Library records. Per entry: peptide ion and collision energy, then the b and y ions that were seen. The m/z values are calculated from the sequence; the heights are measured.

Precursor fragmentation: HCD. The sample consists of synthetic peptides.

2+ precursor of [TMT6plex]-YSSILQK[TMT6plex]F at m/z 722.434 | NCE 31
393.234: 40 "b1"
480.266: 23 "b2"
523.344: 34 "y2"
567.298: 29 "b3"
639.895: 100 "b7(2+)"
651.403: 40 "y3"
680.382: 45 "b4"
764.487: 51 "y4"
793.466: 46 "b5"
877.571: 21 "y5"
921.524: 34 "b6"
964.603: 30 "y6"
1051.635: 69 "y7"

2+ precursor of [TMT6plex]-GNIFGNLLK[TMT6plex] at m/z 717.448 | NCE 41
287.192: 27 "b1"
376.276: 79 "y1"
401.235: 100 "b2"
489.360: 40 "y2"
514.319: 61 "b3"
602.444: 19 "y3"
661.387: 34 "b4"
716.487: 11 "y4"
718.409: 24 "b5"
773.508: 32 "y5"
832.451: 79 "b6"
920.577: 31 "y6"
945.536: 33 "b7"
1033.661: 6 "y7"
1058.620: 13 "b8"
1147.704: 4 "y8"

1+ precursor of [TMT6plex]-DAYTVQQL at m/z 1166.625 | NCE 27
260.160: 3 "y2"
345.197: 23 "b1"
416.234: 24 "b2"
579.298: 51 "b3"
588.335: 1 "y5"
680.345: 73 "b4"
779.414: 100 "b5"
822.436: 2 "y7"
907.472: 78 "b6"
1035.531: 59 "b7"